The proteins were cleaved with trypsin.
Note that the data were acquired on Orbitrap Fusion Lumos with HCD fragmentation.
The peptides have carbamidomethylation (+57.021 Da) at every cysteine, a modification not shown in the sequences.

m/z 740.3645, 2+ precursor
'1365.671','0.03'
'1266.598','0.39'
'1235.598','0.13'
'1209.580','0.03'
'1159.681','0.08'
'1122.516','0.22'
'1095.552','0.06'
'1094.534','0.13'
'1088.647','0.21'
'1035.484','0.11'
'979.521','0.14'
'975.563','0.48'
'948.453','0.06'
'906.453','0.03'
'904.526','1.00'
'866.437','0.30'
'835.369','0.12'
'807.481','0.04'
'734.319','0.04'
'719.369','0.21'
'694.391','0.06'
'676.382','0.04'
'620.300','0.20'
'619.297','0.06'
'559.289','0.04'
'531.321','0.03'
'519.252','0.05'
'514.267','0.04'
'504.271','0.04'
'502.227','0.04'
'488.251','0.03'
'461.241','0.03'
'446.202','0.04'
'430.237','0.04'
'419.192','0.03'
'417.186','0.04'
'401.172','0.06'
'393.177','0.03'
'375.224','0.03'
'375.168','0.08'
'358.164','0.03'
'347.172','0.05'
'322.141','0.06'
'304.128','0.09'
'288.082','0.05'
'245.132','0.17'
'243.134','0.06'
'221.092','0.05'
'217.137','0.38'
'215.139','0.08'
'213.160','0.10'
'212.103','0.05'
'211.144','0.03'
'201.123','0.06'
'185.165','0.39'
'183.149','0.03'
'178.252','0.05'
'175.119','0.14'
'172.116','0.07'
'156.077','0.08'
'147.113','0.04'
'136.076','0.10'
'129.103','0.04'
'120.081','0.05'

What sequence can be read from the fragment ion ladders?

With a charge of 2+, the precursor at m/z 740.3645 amounts to 1478.714 Da as a neutral molecule.

y series | from C-terminus | start H2O + H+ (19.018):
y1 147.113: +128.095 = K
y3 375.224: +228.111 = a gap that could be D + L/I, or E + V, or M + P
y4 504.271: +129.047 = E
y5 619.297: +115.026 = D
y6 734.319: +115.022 = D
y7 835.369: +101.050 = T
y8 948.453: +113.084 = L/I
y9 1035.484: +87.031 = S
y10 1122.516: +87.032 = S
y11 1235.598: +113.082 = L/I
Subtracting the last y ion from MH+: 244.12 = a gap that could be F + P, or L/I + M

Reading, N- to C-terminus: [gap 244.12]LSSLTDDE[gap 228.111]K (unresolved stretches are given as masses). Any L could be I.

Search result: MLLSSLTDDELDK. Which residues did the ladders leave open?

ML weighs 244.125, for the gap of 244.12.
LD weighs 228.111, for the gap of 228.111.
The peptide's calculated mass is 1478.717 Da.

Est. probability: 99%
Assigned peaks:
129.103 → y1-18
147.113 → y1
217.137 → a2
245.132 → b2
358.164 → DEL internal
375.224 → y3
504.271 → y4
514.267 → b5-18
619.297 → y5
734.319 → y6
835.369 → y7
948.453 → y8
1035.484 → y9
1122.516 → y10
1235.598 → y11
Probably mixed in: YGTALAPIYTLAAR, charge 2, m/z 740.91; its peaks: y1 175.119, b2 221.092, b3 322.141, b4 393.177, y6 694.391, y8 904.526, y9 975.563, y10 1088.647, y11 1159.681